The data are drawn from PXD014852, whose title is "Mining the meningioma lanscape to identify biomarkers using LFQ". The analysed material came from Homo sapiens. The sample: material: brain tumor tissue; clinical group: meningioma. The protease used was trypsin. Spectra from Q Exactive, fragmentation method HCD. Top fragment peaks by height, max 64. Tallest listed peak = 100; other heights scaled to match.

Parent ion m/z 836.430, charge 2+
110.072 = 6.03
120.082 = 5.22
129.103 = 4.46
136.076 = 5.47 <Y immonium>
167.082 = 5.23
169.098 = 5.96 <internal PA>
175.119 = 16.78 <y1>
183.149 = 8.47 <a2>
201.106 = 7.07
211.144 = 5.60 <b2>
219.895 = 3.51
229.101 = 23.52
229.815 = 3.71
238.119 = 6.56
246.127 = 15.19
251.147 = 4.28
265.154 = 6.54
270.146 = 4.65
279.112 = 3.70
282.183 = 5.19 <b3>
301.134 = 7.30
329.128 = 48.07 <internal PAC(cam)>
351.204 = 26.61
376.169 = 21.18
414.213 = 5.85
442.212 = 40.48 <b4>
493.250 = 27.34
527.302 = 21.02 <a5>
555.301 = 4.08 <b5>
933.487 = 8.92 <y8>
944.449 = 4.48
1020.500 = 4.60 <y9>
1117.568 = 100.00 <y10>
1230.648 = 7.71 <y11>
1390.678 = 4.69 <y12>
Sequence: IPAC(cam)LPSPNYVVADR - firm, 99%
Modified residues: carbamidomethylation on C4
Elemental formula: C74H118N20O22S
Calculated monoisotopic mass: 1670.8450 Da
Cleavages seen: 7 of 14
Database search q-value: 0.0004
Taxon: Homo sapiens
Precursor neutral mass: 1670.845 Da
Termini: one end was not made by the enzyme
Stretches of unproven order: I1-P2, P8-D14